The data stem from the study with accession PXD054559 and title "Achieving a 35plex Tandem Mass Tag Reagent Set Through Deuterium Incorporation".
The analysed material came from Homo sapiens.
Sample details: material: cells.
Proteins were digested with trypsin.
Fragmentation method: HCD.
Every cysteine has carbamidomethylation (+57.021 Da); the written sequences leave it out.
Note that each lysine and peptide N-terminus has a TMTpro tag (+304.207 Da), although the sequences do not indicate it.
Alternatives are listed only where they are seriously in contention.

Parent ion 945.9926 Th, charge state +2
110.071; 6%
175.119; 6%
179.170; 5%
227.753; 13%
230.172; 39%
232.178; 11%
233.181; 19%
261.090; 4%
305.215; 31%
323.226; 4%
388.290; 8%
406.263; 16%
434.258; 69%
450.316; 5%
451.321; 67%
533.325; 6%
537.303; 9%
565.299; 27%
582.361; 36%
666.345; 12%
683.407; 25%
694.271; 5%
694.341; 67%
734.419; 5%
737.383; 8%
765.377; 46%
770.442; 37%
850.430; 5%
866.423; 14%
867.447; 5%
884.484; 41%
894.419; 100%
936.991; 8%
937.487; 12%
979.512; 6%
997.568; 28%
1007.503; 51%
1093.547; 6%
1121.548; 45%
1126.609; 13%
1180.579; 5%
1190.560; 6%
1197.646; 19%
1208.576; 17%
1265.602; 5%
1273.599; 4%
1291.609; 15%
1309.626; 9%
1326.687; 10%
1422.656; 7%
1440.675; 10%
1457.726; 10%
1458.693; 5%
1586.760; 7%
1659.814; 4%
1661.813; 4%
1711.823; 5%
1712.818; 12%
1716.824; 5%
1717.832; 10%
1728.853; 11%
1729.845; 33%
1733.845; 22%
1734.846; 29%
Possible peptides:
  EMEAELNSTMK	99%
Mods: only the fixed ones
Monoisotopic mass: 1889.9724 Da
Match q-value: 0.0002
Protein match: E2F-associated phosphoprotein (EAPP, Q56P03)
Protein positions: 64-74
Taxon: Homo sapiens
Fragment ions: {"internal-ME": 261.090, "whole tag": 305.215, "a1": 406.263, "b1": 434.258, "y1": 451.321, "a2": 537.303, "b2": 565.299, "y2": 582.361, "a3": 666.345, "y3": 683.407, "b3": 694.341, "a4": 737.383, "b4": 765.377, "y4": 770.442, "a5": 866.423, "y5": 884.484, "b5": 894.419, "precursor-H2O(2+)": 936.991, "precursor-NH3(2+)": 937.487, "a6": 979.512, "y6": 997.568, "b6": 1007.503, "a7": 1093.547, "b7": 1121.548, "y7": 1126.609, "a8": 1180.579, "b8-H2O": 1190.560, "y8": 1197.646, "b8": 1208.576, "b9-H2O": 1291.609, "b9": 1309.626, "y9": 1326.687, "b10-H2O": 1422.656, "b10": 1440.675, "y10": 1457.726}